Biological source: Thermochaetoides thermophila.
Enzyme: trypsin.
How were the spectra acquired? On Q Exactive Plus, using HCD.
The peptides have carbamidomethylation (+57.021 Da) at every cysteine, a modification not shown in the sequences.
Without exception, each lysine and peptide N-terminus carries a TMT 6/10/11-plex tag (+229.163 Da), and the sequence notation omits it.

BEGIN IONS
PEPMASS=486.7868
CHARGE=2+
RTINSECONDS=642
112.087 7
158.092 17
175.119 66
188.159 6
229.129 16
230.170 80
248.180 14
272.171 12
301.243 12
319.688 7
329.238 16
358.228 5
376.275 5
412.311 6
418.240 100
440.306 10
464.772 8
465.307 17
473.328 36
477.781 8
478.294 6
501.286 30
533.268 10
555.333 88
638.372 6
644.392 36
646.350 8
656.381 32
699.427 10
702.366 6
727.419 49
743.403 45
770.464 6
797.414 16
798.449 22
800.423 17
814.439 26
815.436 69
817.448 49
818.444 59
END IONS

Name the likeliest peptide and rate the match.
- PIDTAAR (probable, 90%)

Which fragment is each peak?
  112.09 imm R-NH3
  158.09 y1-NH3
  175.12 y1
  229.13 y2-NH3
  230.17 whole tag
  412.31 a2
  418.24 y4
  440.31 b2
  477.78 prec-H2O++
  533.27 y5
  555.33 b3
  638.37 b4-H2O
  646.35 y6
  656.38 b4
  699.43 a5
  727.42 b5
  770.46 a6
  798.45 b6

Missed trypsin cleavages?
No site was missed.